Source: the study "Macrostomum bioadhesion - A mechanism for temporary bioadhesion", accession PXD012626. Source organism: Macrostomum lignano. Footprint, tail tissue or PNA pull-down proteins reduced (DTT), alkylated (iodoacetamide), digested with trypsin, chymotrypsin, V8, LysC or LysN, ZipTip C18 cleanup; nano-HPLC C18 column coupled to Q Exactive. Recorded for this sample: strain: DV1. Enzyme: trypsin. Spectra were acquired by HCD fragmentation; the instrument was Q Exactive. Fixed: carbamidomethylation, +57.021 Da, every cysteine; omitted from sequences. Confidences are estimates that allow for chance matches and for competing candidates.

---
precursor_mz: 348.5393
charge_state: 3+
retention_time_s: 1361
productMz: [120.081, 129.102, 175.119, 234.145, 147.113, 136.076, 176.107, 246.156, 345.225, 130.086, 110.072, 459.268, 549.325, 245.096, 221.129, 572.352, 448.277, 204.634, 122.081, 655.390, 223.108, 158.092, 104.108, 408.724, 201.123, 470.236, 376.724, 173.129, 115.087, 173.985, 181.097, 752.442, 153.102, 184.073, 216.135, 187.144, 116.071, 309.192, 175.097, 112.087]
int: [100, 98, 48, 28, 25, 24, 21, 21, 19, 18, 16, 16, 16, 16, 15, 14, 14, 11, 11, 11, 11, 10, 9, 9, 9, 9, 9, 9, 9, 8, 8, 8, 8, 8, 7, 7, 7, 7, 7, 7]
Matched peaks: y1 = 175.119 | y2 = 246.156 | y3 = 345.225 | y4 = 459.268 | y5 = 572.352 | y7(2+) = 408.724 | y1-17 = 158.092 | y6-64 = 655.390 | y7-64 = 752.442 | y7-64(2+) = 376.724 | imm. R-17 = 112.087
Candidate: VKPM(+15.99)LNVAR
Probability correct: 0.99
Molecular formula: C45H82N14O12S; Error: +0.3 ppm; Matched intensity: 24%; Bonds covered: 6 of 8; Order not fixed by the main ion series: V1-K2, P3-M4